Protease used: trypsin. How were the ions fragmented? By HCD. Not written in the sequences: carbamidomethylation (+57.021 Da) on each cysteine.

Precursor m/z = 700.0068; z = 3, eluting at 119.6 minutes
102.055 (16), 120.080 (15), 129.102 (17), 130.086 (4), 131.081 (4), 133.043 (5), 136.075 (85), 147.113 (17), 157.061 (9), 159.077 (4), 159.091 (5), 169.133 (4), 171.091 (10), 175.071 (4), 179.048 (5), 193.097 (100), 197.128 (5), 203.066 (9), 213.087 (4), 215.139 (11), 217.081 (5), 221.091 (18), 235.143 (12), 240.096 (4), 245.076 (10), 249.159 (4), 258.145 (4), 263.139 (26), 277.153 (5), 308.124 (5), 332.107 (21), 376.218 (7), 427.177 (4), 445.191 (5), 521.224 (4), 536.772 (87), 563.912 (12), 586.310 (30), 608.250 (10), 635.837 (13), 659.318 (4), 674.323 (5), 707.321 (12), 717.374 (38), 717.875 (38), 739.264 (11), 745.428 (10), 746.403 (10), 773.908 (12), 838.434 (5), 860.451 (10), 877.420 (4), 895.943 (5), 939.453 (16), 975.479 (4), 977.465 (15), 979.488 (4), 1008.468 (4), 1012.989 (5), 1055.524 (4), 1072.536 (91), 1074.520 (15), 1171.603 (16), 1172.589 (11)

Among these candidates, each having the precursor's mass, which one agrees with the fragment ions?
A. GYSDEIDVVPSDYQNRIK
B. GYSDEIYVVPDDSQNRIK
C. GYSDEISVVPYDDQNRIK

It's B: GYSDEIYVVPDDSQNRIK.

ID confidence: 0.99
Fragment matches:
147.113: y1
745.428: y6
860.451: y7
975.479: y8
1072.536: y9
536.772: y9++
1171.603: y10
586.310: y10++
635.837: y11++
717.374: y12++
773.908: y13++
838.434: y14++
895.943: y15++
939.453: y16++
221.091: b2
308.124: b3
129.102: y1-H2O
130.086: y1-NH3
1055.524: y9-NH3
1008.468: b9-H2O
193.097: a2
169.133: internal VP-CO
175.071: internal SD-CO
197.128: internal VP
203.066: internal SD
213.087: internal PD
217.081: internal DE-CO
235.143: internal YV-CO
245.076: internal DE
249.159: internal IY-CO
263.139: internal YV
277.153: internal IY
332.107: internal SDE
445.191: internal SDEI
521.224: internal DEIY
102.055: immonium E
136.075: immonium Y
717.875: y12++ M+1